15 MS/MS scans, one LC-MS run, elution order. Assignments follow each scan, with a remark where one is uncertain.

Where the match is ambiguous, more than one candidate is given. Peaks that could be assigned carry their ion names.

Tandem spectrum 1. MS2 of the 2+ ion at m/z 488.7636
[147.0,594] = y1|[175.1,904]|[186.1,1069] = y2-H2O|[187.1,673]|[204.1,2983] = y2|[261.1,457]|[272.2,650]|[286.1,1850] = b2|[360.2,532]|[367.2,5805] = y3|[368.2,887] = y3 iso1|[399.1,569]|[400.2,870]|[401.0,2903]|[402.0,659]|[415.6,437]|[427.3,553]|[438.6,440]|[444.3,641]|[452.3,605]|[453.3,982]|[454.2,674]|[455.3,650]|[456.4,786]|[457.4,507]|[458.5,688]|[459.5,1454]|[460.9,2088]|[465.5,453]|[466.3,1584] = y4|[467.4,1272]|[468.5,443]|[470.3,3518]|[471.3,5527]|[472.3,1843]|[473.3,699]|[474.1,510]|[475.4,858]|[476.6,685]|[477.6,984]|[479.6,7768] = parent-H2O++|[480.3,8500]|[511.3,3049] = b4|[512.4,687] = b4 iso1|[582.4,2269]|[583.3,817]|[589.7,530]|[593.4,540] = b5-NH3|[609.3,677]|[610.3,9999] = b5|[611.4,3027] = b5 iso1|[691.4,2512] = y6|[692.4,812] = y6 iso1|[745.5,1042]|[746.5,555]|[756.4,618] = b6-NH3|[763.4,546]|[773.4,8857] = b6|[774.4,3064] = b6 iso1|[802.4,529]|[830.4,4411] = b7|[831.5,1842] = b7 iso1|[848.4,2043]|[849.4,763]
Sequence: REPQVYGK (very strong, 99%)
Bonds covered: 5 of 7
Neutral mass: 975.513 Da

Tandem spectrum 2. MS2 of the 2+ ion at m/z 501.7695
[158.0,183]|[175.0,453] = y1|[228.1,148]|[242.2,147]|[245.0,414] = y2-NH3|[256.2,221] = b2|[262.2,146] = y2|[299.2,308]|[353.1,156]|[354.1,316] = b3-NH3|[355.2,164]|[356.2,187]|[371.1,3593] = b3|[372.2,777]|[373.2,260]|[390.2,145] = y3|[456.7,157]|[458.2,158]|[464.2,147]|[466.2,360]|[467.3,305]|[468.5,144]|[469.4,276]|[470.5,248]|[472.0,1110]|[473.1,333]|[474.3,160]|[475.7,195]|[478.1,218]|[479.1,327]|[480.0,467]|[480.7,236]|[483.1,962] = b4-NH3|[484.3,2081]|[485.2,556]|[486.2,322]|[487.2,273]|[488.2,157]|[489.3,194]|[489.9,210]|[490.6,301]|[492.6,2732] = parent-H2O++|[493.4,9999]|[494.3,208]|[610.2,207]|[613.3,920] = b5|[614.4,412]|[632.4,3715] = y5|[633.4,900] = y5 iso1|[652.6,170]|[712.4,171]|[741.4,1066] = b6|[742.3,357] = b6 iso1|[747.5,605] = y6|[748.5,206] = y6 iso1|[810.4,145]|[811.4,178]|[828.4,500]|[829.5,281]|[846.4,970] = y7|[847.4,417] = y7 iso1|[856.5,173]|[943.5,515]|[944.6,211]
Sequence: RVDEIQSR (very strong, 99%)
Bonds covered: 6 of 7
Neutral mass: 1001.524 Da

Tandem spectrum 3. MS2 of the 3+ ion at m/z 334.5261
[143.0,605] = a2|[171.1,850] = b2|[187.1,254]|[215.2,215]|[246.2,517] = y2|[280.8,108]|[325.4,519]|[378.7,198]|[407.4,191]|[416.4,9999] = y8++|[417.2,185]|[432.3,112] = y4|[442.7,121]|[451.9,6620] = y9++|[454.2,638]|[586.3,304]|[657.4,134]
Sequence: VAGVDKGEVK (very strong, 99%)
Bonds covered: 4 of 9
Neutral mass: 1000.556 Da

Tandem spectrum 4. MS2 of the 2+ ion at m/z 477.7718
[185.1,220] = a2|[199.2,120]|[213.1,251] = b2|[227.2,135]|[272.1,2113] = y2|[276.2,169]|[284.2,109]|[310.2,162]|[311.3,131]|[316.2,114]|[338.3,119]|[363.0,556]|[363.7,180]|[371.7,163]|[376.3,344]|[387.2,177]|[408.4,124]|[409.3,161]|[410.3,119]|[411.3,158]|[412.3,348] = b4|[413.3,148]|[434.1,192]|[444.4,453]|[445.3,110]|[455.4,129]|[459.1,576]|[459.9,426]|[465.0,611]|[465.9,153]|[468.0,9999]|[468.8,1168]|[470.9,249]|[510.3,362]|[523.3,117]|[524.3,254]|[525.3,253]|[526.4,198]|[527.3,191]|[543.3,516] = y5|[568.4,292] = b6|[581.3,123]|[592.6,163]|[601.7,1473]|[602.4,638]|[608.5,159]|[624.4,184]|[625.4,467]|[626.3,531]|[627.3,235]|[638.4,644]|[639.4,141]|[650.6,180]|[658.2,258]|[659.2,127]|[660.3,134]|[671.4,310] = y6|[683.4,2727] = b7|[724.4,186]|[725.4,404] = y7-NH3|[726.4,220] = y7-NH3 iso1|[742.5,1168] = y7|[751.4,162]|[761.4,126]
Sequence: VIAQGVDPR (very strong, 99%)
Bonds covered: 5 of 8
Neutral mass: 953.529 Da

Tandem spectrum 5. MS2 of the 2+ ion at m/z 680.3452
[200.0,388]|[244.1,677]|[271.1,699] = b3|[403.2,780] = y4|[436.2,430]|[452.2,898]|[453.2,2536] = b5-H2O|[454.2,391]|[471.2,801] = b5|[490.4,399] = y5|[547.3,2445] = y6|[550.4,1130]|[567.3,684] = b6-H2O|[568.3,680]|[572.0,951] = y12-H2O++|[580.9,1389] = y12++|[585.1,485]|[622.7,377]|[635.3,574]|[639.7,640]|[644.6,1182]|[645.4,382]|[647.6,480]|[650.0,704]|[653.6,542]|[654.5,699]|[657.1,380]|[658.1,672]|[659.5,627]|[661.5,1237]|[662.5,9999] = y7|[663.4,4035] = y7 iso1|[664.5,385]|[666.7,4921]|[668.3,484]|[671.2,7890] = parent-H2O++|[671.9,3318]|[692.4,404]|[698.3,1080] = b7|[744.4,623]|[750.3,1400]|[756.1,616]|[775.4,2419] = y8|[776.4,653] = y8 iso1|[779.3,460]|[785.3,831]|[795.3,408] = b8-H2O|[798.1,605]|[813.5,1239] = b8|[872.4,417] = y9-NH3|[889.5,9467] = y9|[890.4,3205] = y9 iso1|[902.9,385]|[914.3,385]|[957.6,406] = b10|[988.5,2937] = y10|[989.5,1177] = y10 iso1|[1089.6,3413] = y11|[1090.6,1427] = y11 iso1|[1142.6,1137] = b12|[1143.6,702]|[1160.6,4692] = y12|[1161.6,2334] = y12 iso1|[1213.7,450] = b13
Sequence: AQATVNLDGSGQAK (very strong, 99%)
Bonds covered: 11 of 13
Neutral mass: 1358.676 Da

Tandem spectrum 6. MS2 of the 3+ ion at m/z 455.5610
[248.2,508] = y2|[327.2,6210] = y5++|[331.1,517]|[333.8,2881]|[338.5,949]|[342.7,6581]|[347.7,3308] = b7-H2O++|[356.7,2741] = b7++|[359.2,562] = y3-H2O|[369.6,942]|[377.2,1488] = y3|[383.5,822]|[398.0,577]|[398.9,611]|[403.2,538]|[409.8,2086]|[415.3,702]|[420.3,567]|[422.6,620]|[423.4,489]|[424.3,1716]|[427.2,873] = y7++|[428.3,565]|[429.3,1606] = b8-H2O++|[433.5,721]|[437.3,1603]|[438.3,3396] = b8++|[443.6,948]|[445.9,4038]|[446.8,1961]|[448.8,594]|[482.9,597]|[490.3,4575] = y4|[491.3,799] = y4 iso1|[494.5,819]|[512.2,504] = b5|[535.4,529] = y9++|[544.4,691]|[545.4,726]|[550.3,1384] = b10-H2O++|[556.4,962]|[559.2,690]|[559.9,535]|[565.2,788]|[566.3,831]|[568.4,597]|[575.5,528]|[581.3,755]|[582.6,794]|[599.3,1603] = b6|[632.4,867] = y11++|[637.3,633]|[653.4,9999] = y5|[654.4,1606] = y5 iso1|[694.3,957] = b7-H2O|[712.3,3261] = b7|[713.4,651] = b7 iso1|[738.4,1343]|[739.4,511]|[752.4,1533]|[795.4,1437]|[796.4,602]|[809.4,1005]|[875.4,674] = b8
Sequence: TGHSESIYIETK (very strong, 99%)
Bonds covered: 8 of 11
Neutral mass: 1363.661 Da

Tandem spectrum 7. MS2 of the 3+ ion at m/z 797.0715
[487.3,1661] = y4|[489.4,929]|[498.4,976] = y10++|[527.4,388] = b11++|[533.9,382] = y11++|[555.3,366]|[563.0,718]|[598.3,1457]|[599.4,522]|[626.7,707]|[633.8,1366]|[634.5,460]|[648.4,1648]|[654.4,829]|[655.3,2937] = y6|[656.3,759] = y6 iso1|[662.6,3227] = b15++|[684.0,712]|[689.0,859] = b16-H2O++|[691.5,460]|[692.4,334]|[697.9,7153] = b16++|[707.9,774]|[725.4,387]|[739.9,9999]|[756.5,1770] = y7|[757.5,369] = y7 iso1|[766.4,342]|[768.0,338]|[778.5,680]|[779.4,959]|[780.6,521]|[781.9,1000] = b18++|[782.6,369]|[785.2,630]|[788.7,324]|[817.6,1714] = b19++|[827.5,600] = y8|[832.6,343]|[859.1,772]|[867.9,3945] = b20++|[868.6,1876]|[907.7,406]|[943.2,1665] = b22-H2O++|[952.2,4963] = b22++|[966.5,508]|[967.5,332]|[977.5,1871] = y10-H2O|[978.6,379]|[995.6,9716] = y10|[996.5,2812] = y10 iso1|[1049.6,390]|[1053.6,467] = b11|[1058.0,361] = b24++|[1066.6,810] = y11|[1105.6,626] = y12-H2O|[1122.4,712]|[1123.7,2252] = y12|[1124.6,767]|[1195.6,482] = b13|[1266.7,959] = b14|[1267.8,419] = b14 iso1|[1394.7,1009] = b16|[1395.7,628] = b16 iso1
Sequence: AAEKPAEEGAVAAAGAPAATPAPDQK (very strong, 99%)
Bonds covered: 10 of 25
Neutral mass: 2388.193 Da

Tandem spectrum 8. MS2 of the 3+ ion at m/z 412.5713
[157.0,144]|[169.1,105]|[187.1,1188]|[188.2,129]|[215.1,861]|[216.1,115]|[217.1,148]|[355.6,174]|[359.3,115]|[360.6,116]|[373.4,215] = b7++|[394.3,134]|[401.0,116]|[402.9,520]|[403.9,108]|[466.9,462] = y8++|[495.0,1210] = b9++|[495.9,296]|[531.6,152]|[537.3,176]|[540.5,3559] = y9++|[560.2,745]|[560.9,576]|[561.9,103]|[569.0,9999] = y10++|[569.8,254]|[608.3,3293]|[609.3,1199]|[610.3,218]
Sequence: VGFTVLKDQTK (very strong, 99%)
Bonds covered: 5 of 10
Neutral mass: 1234.692 Da

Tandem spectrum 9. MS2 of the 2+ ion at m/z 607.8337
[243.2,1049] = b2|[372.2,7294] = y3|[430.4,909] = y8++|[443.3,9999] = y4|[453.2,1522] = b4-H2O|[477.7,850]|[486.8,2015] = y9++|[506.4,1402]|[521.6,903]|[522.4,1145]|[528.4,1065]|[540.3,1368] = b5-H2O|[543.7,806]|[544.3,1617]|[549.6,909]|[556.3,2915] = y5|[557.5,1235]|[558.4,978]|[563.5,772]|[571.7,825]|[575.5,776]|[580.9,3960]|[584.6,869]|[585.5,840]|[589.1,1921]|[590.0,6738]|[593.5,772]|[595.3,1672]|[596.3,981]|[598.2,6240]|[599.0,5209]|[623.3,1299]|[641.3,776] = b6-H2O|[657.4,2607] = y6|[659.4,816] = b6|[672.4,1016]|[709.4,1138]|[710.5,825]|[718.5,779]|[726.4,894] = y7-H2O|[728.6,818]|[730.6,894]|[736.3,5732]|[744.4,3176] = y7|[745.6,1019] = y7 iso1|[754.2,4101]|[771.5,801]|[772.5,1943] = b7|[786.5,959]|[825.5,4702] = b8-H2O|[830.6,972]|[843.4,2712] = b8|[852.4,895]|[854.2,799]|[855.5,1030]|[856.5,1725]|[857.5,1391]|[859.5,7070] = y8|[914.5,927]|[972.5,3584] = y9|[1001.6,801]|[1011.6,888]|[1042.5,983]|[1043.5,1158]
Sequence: ELIDSTIAPQK (very strong, 99%)
Bonds covered: 7 of 10
Neutral mass: 1213.653 Da

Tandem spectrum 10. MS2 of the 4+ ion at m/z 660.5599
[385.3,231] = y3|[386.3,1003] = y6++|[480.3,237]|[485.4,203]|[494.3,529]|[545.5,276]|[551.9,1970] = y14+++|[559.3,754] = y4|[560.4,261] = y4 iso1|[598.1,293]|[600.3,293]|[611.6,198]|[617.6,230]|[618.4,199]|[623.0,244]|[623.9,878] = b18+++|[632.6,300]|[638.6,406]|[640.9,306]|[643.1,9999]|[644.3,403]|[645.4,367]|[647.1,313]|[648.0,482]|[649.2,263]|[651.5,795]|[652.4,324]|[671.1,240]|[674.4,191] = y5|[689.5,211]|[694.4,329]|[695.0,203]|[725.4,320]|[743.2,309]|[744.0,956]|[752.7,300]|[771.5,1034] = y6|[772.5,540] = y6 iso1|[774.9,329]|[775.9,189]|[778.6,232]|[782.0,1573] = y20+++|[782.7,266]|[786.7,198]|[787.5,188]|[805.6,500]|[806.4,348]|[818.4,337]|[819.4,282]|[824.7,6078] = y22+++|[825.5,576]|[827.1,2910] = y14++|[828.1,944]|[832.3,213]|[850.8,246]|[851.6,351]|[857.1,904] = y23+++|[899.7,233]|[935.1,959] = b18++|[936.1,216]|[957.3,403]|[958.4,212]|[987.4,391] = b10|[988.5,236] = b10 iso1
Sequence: APGADYSSTHPPLKEMGEPDC(+71.04)PIR (very strong, 99%)
Bonds covered: 8 of 23
Neutral mass: 2638.210 Da

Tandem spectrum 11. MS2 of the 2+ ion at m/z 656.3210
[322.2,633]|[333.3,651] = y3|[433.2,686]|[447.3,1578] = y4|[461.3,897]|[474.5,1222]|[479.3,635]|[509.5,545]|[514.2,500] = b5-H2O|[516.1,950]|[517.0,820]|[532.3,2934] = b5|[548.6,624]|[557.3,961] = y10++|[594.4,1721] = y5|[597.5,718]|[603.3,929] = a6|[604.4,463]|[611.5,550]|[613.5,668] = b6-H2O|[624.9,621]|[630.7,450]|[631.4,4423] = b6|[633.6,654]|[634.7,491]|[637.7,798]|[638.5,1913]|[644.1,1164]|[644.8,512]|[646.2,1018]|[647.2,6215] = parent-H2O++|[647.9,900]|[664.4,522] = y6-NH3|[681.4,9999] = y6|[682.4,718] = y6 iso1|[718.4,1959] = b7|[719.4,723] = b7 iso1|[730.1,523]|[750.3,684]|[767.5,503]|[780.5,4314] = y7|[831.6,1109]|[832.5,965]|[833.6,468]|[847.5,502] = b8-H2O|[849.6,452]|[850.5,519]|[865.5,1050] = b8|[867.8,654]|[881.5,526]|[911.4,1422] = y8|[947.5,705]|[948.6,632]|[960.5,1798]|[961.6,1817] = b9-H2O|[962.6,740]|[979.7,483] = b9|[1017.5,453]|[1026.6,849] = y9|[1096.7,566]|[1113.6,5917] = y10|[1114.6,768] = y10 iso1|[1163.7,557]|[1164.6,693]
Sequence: VVSDMVSFNSAR (very strong, 99%)
Bonds covered: 8 of 11
Neutral mass: 1310.627 Da

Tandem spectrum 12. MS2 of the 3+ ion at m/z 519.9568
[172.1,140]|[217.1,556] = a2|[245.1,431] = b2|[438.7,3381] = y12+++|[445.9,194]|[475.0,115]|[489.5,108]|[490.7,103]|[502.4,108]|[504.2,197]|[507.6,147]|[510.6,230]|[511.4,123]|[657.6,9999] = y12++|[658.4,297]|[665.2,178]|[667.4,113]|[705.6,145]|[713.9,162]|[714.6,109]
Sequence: MIPEADKTELGIIK (weak, 60%)
Neutral mass: 1556.849 Da

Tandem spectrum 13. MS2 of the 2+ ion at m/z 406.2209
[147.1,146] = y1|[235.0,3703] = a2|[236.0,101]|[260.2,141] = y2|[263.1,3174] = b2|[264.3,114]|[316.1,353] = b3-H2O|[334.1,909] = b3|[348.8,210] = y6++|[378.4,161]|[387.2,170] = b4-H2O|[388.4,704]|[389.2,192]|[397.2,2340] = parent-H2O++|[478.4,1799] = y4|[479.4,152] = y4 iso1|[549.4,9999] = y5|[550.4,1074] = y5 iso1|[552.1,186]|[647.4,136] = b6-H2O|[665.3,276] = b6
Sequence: DFAAFIK (very strong, 99%)
Bonds covered: 5 of 6
Neutral mass: 810.427 Da

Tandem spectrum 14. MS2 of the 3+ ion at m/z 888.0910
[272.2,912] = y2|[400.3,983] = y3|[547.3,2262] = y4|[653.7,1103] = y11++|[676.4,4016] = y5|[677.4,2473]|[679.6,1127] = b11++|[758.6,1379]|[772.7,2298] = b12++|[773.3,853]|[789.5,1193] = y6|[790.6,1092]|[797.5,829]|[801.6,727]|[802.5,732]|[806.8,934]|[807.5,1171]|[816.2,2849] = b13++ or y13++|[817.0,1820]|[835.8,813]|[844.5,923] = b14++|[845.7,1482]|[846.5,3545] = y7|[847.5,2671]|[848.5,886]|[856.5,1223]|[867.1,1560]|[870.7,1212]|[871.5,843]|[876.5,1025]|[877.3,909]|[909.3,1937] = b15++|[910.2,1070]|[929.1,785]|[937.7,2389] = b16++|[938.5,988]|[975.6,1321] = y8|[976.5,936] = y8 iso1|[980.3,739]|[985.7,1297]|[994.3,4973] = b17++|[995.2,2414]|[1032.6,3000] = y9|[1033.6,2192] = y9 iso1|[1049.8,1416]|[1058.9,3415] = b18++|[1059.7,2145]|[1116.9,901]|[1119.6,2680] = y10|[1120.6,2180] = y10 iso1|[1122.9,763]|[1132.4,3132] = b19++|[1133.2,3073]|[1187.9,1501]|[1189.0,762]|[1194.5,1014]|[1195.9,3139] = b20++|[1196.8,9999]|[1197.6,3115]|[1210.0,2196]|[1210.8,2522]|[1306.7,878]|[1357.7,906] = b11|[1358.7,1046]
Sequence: M(+15.99)PPIIKDYGYYWSGEGIEFQPR (very strong, 99%)
Bonds covered: 10 of 21
Neutral mass: 2661.251 Da

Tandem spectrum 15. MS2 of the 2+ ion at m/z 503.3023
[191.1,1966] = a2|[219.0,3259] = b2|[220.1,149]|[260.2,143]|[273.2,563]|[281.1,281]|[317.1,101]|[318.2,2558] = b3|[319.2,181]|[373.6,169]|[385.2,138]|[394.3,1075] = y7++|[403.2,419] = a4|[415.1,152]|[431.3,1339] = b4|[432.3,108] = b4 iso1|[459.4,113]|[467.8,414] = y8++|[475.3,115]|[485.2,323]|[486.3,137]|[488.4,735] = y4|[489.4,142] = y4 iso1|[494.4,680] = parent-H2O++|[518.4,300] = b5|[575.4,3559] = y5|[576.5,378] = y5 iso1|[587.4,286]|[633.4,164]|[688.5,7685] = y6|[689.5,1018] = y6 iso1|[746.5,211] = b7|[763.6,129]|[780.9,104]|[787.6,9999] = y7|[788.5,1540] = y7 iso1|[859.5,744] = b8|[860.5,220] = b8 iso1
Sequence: AFVLSDLLK (very strong, 99%)
Bonds covered: 7 of 8
Neutral mass: 1004.590 Da

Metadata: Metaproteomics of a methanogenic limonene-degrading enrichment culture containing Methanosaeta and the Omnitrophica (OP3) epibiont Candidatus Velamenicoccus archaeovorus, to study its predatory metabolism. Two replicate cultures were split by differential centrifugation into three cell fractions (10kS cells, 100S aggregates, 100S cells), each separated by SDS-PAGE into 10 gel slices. Conditions of this sample: run type: fraction series; organism: Methanosaeta and Candidatus Velamenicoccus archaeovorus (enrichment culture); material: cells; medium: methanogenic medium with limonene as carbon source; fraction: gel slice 10. The enzyme used for digestion was trypsin. Acquisition details: instrument LTQ Orbitrap Velos, fragmentation CID. Fragments were measured at unit resolution, so match them within 0.5 m/z.